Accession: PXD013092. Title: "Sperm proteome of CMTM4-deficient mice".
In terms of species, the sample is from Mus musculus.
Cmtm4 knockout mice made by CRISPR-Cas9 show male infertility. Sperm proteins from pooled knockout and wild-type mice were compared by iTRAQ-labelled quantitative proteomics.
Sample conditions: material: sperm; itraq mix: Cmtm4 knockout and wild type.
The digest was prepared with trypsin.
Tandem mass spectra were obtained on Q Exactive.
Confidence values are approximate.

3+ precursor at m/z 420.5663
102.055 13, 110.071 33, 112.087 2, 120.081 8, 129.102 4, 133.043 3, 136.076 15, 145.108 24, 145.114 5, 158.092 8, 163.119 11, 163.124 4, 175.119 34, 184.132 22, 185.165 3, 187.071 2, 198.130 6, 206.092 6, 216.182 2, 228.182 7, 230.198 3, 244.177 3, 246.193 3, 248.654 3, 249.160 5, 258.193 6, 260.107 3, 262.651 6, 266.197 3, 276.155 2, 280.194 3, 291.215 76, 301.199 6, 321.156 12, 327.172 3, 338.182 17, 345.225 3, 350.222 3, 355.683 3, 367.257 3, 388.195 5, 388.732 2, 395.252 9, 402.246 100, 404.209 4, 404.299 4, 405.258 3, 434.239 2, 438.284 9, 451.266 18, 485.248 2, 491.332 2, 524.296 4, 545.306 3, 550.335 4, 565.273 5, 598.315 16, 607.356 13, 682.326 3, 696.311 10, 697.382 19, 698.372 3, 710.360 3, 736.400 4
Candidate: (+144.10)-LHEEGVIYR 99%
Modified residues: an iTRAQ 4-plex tag on the N-terminus; Molecular formula: C54[13C]3H90N15[15N]O16; Monoisotopic mass: 1258.6792 Da; Backbone bonds with an ion: 8 of 8; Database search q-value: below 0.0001; Protein's organism: Mus musculus; Measured neutral mass: 1258.677 Da; Stretches of unproven order: none
Labelled peaks: 102.055 E immonium | 110.071 H immonium | 112.087 R-NH3 immonium | 136.076 Y immonium | 145.108 cleaved tag | 158.092 y1-NH3 | 175.119 y1 | 198.130 b2(2+) | 230.198 a1 | 258.193 b1 | 262.651 b3(2+) | 321.156 y2-NH3 | 327.172 b4(2+) | 338.182 y2 | 355.683 b5(2+) | 367.257 a2 | 395.252 b2 | 434.239 y3-NH3 | 451.266 y3 | 524.296 b3 | 550.335 y4 | 607.356 y5 | 710.360 b5 | 736.400 y6